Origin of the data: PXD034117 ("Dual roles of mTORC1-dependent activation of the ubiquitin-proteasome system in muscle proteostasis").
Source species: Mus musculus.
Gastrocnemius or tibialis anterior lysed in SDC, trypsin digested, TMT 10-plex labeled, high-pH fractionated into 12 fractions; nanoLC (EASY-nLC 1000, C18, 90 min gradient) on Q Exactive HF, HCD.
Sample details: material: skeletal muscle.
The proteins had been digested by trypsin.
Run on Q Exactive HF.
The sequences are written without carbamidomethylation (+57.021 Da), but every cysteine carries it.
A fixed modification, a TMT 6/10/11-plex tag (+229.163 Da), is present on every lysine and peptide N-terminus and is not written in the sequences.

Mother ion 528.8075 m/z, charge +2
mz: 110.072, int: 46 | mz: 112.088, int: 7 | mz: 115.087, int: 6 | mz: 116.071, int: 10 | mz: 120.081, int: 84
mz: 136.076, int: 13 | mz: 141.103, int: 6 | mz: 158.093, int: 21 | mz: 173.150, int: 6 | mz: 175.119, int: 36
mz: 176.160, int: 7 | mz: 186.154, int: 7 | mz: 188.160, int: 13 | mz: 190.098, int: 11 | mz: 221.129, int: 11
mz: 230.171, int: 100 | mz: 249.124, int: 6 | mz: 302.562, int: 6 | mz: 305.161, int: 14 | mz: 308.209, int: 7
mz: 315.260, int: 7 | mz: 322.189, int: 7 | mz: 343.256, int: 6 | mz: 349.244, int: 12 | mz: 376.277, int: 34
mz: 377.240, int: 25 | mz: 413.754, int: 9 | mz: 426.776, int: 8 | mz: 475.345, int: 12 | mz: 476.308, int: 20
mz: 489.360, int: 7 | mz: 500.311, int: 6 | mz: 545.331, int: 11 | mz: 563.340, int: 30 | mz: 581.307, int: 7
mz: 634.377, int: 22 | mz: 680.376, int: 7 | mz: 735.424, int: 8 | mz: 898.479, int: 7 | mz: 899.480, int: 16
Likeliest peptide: FVSATFR, probability 0.99
Chemical formula: C47[13C]4H78N11[15N]O12
Calculated monoisotopic mass: 1055.5967 Da
Error: +3.6 ppm
Intensity explained: 63%
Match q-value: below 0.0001
From protein: Arsenite methyltransferase (As3mt, Q91WU5)
Position in protein: 253-259
Precursor neutral mass: 1055.600 Da
Marked peaks:
  175.119 y1
  322.189 y2
  581.307 y5
  680.376 y6
  377.240 b1
  476.308 b2
  563.340 b3
  634.377 b4
  735.424 b5
  158.093 y1-NH3
  305.161 y2-NH3
  545.331 b3-H2O
  349.244 a1
  221.129 internal-TF-CO
  249.124 internal-TF
  112.088 R-NH3 immonium
  120.081 F immonium
  230.171 intact tag